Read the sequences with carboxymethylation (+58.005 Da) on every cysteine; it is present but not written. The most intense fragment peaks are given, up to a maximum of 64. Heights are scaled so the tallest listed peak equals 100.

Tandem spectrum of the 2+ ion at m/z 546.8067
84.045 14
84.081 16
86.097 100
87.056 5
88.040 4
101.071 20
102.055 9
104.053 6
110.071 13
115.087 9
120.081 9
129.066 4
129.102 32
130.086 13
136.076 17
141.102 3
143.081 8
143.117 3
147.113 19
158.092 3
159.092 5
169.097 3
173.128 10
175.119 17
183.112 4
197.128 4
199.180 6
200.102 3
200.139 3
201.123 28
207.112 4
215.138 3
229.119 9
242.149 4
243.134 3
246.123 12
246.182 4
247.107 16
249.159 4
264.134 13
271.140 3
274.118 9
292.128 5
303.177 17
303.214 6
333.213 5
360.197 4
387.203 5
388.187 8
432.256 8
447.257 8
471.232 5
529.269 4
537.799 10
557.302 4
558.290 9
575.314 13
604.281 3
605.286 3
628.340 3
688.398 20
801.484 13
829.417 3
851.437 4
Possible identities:
1. QYLLQNSVK - high
Precursor error: +1.2 ppm
Ion assignments:
ion	m/z
imm Q-NH3	84.05
imm K-NH3	84.08
imm L/I	86.10
imm N	87.06
a1	101.07
y1-H2O	129.10
y1-NH3	130.09
imm Y	136.08
y1	147.11
int(LQ)	242.15
y2	246.18
a2	264.13
b2-H2O	274.12
b2	292.13
y3	333.21
b3-H2O	387.20
b3-NH3	388.19
y4	447.26
precursor-H2O++	537.80
y5-H2O	557.30
y5-NH3	558.29
y5	575.31
b5-H2O	628.34
y6	688.40
y7	801.48
b7-H2O	829.42

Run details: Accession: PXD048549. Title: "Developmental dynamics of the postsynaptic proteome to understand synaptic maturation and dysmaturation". Species listed for the study: Callithrix jacchus and Mus musculus. Experimental condition: health: normal; time: adult; extract: postsynaptic density fraction. Protease: trypsin. Instrument used: Q Exactive HF-X. Fragmentation used: HCD.